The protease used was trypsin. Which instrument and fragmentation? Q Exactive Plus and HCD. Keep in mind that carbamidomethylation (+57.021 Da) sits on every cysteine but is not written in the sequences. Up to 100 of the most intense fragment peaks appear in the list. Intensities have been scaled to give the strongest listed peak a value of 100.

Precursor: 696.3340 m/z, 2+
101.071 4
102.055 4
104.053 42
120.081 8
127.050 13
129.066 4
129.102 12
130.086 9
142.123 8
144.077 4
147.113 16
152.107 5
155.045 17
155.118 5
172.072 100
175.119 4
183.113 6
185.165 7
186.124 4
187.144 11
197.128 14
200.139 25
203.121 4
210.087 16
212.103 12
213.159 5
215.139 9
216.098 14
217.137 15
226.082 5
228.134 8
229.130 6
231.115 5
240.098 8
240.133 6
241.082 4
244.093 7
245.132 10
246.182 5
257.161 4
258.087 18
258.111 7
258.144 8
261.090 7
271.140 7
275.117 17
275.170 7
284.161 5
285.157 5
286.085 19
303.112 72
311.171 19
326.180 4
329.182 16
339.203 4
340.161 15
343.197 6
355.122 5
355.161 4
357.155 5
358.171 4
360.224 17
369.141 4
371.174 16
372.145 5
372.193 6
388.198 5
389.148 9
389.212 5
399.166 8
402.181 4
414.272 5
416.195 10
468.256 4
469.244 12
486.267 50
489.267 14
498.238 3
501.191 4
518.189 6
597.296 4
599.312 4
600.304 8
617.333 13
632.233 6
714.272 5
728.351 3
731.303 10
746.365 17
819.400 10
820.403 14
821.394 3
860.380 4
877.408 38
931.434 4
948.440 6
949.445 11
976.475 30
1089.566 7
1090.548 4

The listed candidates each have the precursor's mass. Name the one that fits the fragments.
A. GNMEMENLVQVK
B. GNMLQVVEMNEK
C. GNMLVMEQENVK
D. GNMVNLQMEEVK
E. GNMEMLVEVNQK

C (GNMLVMEQENVK).

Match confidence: confident
Explained peaks: 172.072 is b2, 303.112 is b3, 104.053 is imm M, 877.408 is y7, 976.475 is y8, 286.085 is b3-NH3, 275.117 is a3, 746.365 is y6, 360.224 is y3, 155.045 is b2-NH3, 147.113 is y1, 217.137 is int(ML-CO), 489.267 is y4, 216.098 is int(EN-CO), 129.102 is y1-H2O, 245.132 is int(ML), 416.195 is b4, 130.086 is y1-NH3, 389.148 is int(MEQ), 240.098 is int(EQ-H2O), 600.304 is y5-NH3, 399.166 is b4-NH3, 261.090 is int(ME), 1089.566 is y9, 185.165 is int(LV-CO), 244.093 is int(EN), 258.111 is int(EQ), 518.189 is int(MEQE), 343.197 is y3-NH3, 226.082 is int(EN-H2O), 231.115 is int(VM), 246.182 is y2, 213.159 is int(LV), 101.071 is imm Q, 203.121 is int(VM-CO), 144.077 is a2, 860.380 is y7-NH3, 599.312 is y5-H2O, 102.055 is imm E, 501.191 is int(EQEN), 498.238 is b5-NH3, 728.351 is y6-H2O